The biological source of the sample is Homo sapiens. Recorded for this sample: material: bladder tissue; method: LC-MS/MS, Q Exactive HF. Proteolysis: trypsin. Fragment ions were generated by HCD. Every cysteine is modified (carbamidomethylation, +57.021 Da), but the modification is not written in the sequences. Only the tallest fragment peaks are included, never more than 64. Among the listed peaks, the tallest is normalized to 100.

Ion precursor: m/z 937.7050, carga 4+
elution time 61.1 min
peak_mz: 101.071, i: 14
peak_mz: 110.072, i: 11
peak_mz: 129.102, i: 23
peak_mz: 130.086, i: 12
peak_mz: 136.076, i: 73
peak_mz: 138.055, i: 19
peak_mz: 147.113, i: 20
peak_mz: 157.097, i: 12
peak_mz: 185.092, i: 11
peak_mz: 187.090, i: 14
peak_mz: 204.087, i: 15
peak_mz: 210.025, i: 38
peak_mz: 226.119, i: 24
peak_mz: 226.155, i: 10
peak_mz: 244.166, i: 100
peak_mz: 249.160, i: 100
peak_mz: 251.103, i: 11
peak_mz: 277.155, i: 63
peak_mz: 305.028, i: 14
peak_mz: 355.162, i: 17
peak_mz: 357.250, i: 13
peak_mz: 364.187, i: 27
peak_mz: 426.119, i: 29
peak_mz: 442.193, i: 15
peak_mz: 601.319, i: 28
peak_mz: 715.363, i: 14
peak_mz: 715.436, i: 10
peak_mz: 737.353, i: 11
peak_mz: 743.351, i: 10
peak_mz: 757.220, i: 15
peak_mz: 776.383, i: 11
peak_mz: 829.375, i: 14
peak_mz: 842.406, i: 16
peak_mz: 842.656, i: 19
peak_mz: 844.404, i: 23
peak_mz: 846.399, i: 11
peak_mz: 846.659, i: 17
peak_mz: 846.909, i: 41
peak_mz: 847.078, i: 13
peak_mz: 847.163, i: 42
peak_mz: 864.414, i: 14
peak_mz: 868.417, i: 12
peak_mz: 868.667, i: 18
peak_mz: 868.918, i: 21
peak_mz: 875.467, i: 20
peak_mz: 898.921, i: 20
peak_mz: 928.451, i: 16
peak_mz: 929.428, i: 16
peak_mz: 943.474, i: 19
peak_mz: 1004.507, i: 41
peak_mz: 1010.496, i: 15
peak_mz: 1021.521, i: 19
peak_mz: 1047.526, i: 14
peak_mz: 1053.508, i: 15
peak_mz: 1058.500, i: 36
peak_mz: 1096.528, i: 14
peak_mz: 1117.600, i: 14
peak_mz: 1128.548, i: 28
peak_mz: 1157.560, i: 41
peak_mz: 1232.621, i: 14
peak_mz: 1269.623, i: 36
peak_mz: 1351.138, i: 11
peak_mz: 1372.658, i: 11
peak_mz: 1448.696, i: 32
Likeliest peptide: LYSPQESGALYPHDTHLLHNTSQVDVENPDLEK at M+1
Posterior probability: 90%
Mods: none | Explained intensity: 60% | Backbone bonds with an ion: 16 of 32 | Source protein: Bifunctional peptidase and arginyl-hydroxylase JMJD5 (KDM8, Q8N371) | Protein's organism: Homo sapiens | Observed mass: 3746.791 Da (M+1 peak)
What each peak is: 101.07 imm. Q | 110.07 imm. H | 129.10 y1-H2O | 130.09 y1-NH3 | 136.08 imm. Y | 147.11 y1 | 157.10 int SP-CO | 185.09 int SP | 226.12 int PQ | 249.16 a2 | 251.10 int YS | 277.16 b2 | 355.16 int PQE | 364.19 b3 | 442.19 int SPQE | 601.32 y5 | 715.36 y6 | 737.35 y13 2+ | 844.40 y7 | 846.66 y30 4+ | 846.91 y30 4+ isotope | 847.16 y30 4+ 2nd isotope | 868.42 y31 4+ | 868.67 y31 4+ isotope | 868.92 y31 4+ 2nd isotope | 898.92 b16 2+ | 943.47 y8 | 1010.50 y27 3+ | 1053.51 y28 3+ | 1058.50 y9 | 1128.55 y30 3+ | 1157.56 y10 | 1269.62 y22 2+ | 1351.14 y23 2+ | 1372.66 y12